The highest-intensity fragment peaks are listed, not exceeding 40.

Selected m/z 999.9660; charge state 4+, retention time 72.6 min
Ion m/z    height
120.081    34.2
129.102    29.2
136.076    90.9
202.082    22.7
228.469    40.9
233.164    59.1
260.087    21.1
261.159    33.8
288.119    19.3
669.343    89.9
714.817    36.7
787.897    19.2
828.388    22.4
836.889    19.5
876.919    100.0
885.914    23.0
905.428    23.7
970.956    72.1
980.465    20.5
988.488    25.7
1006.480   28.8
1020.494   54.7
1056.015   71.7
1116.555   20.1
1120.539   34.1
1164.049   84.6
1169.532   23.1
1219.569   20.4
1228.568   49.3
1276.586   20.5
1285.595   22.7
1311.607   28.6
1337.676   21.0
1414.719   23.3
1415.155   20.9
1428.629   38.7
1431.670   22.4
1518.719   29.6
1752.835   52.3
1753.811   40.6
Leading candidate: IFEKDQGSTYSGDLESEAVSTPHSWEEELNHYALK
P(correct): 90%
Elemental formula: C176H258N44O63; Monoisotopic mass: 3995.8337 Da; Precursor error: +0.3 ppm; Intensity explained: 72%; Species: Homo sapiens; Measured neutral mass: 3995.835 Da; Residues the ladder does not order: I1-F2, E3-S8, S11-D13, S20-T21, W25-E26, E27-K35
Marked peaks:
- 120.081: immonium F
- 129.102: y1-H2O
- 136.076: immonium Y
- 233.164: a2
- 260.087: int SGD
- 261.159: b2
- 288.119: int SEA
- 714.817: b13++
- 828.388: y13++
- 876.919: y14++
- 905.428: b8
- 970.956: y16++
- 1006.480: b9
- 1020.494: y17++
- 1056.015: y18++
- 1116.555: y9
- 1120.539: y19++
- 1164.049: y20++
- 1169.532: b10
- 1219.569: y21-H2O++
- 1228.568: y21++
- 1276.586: y22-NH3++
- 1428.629: b13
- 1431.670: y11
- 1518.719: y12
- 1752.835: y14

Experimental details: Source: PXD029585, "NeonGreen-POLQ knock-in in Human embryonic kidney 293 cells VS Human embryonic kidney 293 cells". The sample was taken from Homo sapiens. Nuclear extracts (5 mg) immunoprecipitated with mNeonGreen-Trap magnetic agarose beads, on-bead trypsin/LysC digestion, C18 StageTip desalting; label-free nanoLC-MS/MS on Orbitrap Exploris 480. Experimental condition: strain: HEK-293T; material: nuclear extract; extract: mNeonGreen-Trap immunoprecipitation. Peptides were generated by digestion with trypsin. Instrument: Orbitrap Exploris 480 (fragmentation by HCD).